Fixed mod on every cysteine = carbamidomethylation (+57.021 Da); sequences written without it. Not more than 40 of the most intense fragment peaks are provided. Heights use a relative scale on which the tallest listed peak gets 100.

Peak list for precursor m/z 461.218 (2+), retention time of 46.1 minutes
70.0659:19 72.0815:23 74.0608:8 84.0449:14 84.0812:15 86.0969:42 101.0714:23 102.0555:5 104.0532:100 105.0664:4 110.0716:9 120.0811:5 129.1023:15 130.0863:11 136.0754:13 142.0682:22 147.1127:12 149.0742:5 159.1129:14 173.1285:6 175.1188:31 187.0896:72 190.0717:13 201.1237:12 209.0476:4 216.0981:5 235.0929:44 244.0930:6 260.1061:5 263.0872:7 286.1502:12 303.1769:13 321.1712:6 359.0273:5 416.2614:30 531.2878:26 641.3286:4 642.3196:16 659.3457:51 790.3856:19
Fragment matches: 175.1188 (y1 +R); 303.1769 (y2 +Q); 416.2614 (y3 +I); 531.2878 (y4 +D); 659.3457 (y5 +Q); 790.3856 (y6 +M); 263.0872 (b2 +MM); 286.1502 (y2-NH3); 642.3196 (y5-NH3); 321.1712 (y5-H2O++); 235.0929 (a2); 216.0981 (internal QD-CO); 244.0930 (internal QD); 260.1061 (internal MQ); 84.0449 (Imm-Q-NH3); 86.0969 (Imm-L/I); 101.0714 (Imm-Q); 104.0532 (Imm-M)
Best hit: MMQDIQR [high]
Mods: none
Elemental formula: C36H64N12O12S2
Intensity explained: 60%
Bonds covered: 6 of 6
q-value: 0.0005
Measured neutral mass: 920.421 Da
Residues whose order the peaks leave open: none

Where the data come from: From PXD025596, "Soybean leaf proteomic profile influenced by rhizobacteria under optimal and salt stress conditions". Sample: Glycine max. Conditions of this sample: material: leaf; setting: growth chamber, vermiculite; time: 28 days after planting. Cleavage enzyme: trypsin. Tandem mass spectra were obtained on Q Exactive HF.